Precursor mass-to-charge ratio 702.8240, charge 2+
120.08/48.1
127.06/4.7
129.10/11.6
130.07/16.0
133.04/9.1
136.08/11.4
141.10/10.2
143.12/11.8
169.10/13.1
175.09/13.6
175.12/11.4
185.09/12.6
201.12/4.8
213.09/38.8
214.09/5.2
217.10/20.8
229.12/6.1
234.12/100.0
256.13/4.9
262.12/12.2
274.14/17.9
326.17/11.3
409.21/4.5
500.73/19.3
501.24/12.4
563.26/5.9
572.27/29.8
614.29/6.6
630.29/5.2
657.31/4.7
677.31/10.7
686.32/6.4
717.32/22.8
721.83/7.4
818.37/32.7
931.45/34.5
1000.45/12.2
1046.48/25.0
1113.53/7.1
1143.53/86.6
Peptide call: NFPDLTSEYYR, 99%
Chemical formula: C64H89N15O21
Calculated mass: 1403.6357 Da
Precursor mass error: -1.6 ppm
Share of listed intensity explained: 68%
Protein match: Carboxypeptidase Z (CPZ, Q66K79)
Residues: 324-334
Observed mass: 1403.633 Da
Fragment annotation: 175.12 (y1) | 630.29 (y4) | 717.32 (y5) | 818.37 (y6) | 931.45 (y7) | 1046.48 (y8) | 1143.53 (y9) | 572.27 (y9++) | 262.12 (b2) | 563.26 (y9-H2O++) | 234.12 (a2) | 185.09 (int. PD-CO) | 201.12 (int. DL-CO) | 213.09 (int. PD) | 229.12 (int. DL) | 326.17 (int. PDL) | 120.08 (immonium F) | 136.08 (immonium Y)

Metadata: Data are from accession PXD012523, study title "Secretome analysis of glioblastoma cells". The sample material stems from Homo sapiens. Conditions of this sample: strain: LN308 glioblastoma cell line; material: conditioned medium (secretome); medium: serum-free DMEM; extract: ethanol-precipitated proteins, tryptic digest. The proteins were cleaved with trypsin. Spectra were acquired by HCD fragmentation; the instrument was Q Exactive.